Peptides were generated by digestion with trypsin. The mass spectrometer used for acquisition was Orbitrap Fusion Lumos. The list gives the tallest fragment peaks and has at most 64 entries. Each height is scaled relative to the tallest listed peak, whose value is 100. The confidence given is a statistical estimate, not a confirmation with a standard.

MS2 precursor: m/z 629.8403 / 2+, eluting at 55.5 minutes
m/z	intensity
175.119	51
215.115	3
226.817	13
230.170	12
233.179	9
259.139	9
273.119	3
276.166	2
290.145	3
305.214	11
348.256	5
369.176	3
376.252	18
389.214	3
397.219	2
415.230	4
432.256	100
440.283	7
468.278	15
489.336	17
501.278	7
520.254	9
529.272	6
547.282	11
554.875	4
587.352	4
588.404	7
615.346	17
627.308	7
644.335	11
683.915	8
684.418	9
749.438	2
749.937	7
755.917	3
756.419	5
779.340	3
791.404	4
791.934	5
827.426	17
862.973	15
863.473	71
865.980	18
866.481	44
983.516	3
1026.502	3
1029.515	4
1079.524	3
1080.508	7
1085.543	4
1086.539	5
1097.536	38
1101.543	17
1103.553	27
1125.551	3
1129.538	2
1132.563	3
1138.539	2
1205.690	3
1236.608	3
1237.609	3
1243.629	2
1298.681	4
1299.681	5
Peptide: (+304.21)-YFPN(+0.98)GVTR (near certain)
Formula: C52[13C]7H88N12[15N]2O16; Monoisotopic mass: 1257.6678 Da; Matched intensity: 39%; Backbone bonds with an ion: 6 of 7; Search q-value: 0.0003
Matched peaks: 432.256: y4, 175.119: y1, 615.346: b2, 827.426: b4, 468.278: b1, 547.282: y5, 644.335: y6, 305.214: cleaved tag, 259.139: y2-NH3, 440.283: a1, 627.308: y6-NH3, 529.272: y5-H2O, 791.404: y7, 587.352: a2, 415.230: y4-NH3, 983.516: b6, 369.176: internal-PN(+0.98)GV, 276.166: y2